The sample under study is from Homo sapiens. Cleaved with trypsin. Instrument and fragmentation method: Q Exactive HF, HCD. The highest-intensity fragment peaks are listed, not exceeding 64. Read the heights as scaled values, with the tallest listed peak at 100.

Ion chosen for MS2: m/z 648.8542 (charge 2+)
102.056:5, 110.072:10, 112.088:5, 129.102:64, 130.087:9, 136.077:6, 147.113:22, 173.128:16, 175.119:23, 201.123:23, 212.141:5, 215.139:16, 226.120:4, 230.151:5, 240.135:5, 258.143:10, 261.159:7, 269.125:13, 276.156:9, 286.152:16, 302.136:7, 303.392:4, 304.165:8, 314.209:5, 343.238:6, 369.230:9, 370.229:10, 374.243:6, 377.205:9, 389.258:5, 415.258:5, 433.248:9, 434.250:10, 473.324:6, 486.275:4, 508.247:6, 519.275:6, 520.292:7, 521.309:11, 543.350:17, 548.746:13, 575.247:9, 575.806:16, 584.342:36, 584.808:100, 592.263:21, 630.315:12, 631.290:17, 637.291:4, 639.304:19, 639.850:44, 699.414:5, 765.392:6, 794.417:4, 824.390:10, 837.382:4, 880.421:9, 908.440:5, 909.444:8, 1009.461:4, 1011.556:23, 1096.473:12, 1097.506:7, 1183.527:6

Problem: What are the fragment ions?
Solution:
147.11 → y1
473.32 → y4
699.41 → y6
1011.56 → y9
584.34 → y10++
286.15 → b2
824.39 → b7
575.81 → b10++
129.10 → y1-H2O
130.09 → y1-NH3
269.13 → b2-NH3
102.06 → a1
639.85 → precursor-H2O++
112.09 → R-NH3 immonium

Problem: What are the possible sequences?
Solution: ERPSQPEGLRK
Probability: 99%
Also possible: none found

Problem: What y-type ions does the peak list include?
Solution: y1, y4, y6, y9 and y10.